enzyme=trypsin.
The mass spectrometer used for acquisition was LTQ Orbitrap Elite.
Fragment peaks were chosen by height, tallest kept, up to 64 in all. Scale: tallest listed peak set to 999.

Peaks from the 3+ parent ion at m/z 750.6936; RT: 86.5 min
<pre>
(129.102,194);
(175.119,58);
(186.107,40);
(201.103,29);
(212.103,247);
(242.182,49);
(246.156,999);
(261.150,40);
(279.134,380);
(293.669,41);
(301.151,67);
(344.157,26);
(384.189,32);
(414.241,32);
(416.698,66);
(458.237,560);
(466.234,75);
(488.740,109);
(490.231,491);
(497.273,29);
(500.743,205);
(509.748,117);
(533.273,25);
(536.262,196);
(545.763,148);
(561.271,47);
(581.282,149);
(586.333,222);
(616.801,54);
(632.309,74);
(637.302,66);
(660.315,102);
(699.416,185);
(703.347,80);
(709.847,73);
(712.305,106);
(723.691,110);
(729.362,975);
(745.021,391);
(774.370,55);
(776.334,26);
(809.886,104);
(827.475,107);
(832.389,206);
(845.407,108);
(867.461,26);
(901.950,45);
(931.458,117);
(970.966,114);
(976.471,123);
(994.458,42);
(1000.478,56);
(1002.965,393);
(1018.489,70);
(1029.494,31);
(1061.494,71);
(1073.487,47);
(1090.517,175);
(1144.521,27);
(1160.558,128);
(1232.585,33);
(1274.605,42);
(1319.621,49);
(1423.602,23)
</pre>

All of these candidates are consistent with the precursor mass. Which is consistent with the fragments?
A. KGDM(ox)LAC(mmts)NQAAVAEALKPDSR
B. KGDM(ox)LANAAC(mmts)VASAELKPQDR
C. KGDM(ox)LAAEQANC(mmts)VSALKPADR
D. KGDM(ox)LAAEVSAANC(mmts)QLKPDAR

D. Matches among the b and y ions: 8 for A, 8 for B, 18 for C and 39 for D.

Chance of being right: 99%
Matched peaks: 175.119 is y1, 246.156 is y2, 293.669 is y5(2+), 301.151 is b3, 344.157 is y3-17, 384.189 is b4-64, 414.241 is y7(2+), 416.698 is b8(2+), 458.237 is y4, 466.234 is b9(2+), 488.740 is y8(2+), 497.273 is b5-64, 500.743 is b10-18(2+), 509.748 is b10(2+), 533.273 is a5, 536.262 is b11-18(2+), 545.763 is y9(2+), 561.271 is b5, 581.282 is y10(2+), 586.333 is y5, 616.801 is y11(2+), 632.309 is b6, 660.315 is y12(2+), 699.416 is y6, 703.347 is b7, 709.847 is y13(2+), 712.305 is b14(2+), 729.362 is prec-64(3+), 745.021 is prec-17(3+), 774.370 is y14(2+), 776.334 is b15(2+), 809.886 is y15(2+), 827.475 is y7, 832.389 is b8, 845.407 is y16(2+), 867.461 is b9-64, 901.950 is y17(2+), 931.458 is b9, 976.471 is y8, 994.458 is b19-17(2+), 1000.478 is b10-18, 1002.965 is b19(2+), 1018.489 is b10, 1029.494 is y20-64(2+), 1061.494 is y20(2+), 1073.487 is y9-17, 1090.517 is y9, 1144.521 is y10-17, 1160.558 is b12, 1232.585 is y11, 1274.605 is b13, 1319.621 is y12, 1423.602 is b14